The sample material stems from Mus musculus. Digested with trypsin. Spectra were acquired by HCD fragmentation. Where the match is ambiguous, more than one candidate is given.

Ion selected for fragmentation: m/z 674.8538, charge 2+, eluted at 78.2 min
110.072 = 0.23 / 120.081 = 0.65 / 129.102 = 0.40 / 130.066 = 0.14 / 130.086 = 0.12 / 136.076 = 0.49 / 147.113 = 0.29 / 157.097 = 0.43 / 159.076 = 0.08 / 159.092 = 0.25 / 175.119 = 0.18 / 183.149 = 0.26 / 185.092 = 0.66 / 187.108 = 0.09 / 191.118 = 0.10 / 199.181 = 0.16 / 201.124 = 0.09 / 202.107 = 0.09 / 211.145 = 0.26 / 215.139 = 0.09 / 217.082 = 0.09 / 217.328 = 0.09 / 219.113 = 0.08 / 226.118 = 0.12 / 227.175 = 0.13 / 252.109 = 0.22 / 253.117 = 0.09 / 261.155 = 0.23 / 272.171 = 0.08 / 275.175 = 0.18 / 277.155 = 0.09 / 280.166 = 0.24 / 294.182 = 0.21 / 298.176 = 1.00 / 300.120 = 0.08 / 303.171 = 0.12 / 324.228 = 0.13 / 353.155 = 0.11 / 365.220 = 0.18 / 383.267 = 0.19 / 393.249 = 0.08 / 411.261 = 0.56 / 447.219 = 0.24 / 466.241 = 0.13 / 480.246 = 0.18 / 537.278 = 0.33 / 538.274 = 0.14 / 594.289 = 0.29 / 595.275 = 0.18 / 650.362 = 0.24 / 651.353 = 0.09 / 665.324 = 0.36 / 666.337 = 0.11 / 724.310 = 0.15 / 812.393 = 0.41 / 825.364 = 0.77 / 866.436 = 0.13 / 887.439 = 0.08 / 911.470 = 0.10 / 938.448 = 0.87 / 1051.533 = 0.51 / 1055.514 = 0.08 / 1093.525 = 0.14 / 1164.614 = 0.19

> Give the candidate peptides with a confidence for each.
SPLLITEDDAFK
Probability: 0.99

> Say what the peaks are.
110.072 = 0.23 [unknown] / 120.081 = 0.65 [imm F] / 129.102 = 0.40 [y1-18] / 130.066 = 0.14 [unknown] / 130.086 = 0.12 [y1-17] / 136.076 = 0.49 [unknown] / 147.113 = 0.29 [y1] / 157.097 = 0.43 [a2] / 159.076 = 0.08 [unknown] / 159.092 = 0.25 [unknown] / 175.119 = 0.18 [unknown] / 183.149 = 0.26 [internal PL-28] / 185.092 = 0.66 [b2] / 187.108 = 0.09 [unknown] / 191.118 = 0.10 [internal AF-28] / 199.181 = 0.16 [internal LL-28] / 201.124 = 0.09 [unknown] / 202.107 = 0.09 [unknown] / 211.145 = 0.26 [internal PL] / 215.139 = 0.09 [internal IT] / 217.082 = 0.09 [unknown] / 217.328 = 0.09 [unknown] / 219.113 = 0.08 [internal AF] / 226.118 = 0.12 [unknown] / 227.175 = 0.13 [internal LL] / 252.109 = 0.22 [unknown] / 253.117 = 0.09 [unknown] / 261.155 = 0.23 [unknown] / 272.171 = 0.08 [unknown] / 275.175 = 0.18 [unknown] / 277.155 = 0.09 [y2-17] / 280.166 = 0.24 [b3-18] / 294.182 = 0.21 [y2] / 298.176 = 1.00 [b3] / 300.120 = 0.08 [unknown] / 303.171 = 0.12 [unknown] / 324.228 = 0.13 [internal PLL] / 353.155 = 0.11 [unknown] / 365.220 = 0.18 [y3] / 383.267 = 0.19 [a4] / 393.249 = 0.08 [b4-18] / 411.261 = 0.56 [b4] / 447.219 = 0.24 [unknown] / 466.241 = 0.13 [unknown] / 480.246 = 0.18 [y4] / 537.278 = 0.33 [unknown] / 538.274 = 0.14 [unknown] / 594.289 = 0.29 [unknown] / 595.275 = 0.18 [y5] / 650.362 = 0.24 [unknown] / 651.353 = 0.09 [unknown] / 665.324 = 0.36 [unknown] / 666.337 = 0.11 [precursor-17^2+] / 724.310 = 0.15 [y6] / 812.393 = 0.41 [unknown] / 825.364 = 0.77 [y7] / 866.436 = 0.13 [unknown] / 887.439 = 0.08 [unknown] / 911.470 = 0.10 [unknown] / 938.448 = 0.87 [y8] / 1051.533 = 0.51 [y9] / 1055.514 = 0.08 [unknown] / 1093.525 = 0.14 [unknown] / 1164.614 = 0.19 [y10]
Looks chimeric with: NHTLALTDTGSVFAFGENK/3 at m/z 674.67, with 252.109 -> b2 | 261.155 -> y2 | 353.155 -> b3 | 447.219 -> y4 | 466.241 -> b4 | 537.278 -> b5 | 594.289 -> y5 | 650.362 -> b6 | 665.324 -> y6 | 812.393 -> y7 | 866.436 -> b8 | 1055.514 -> y10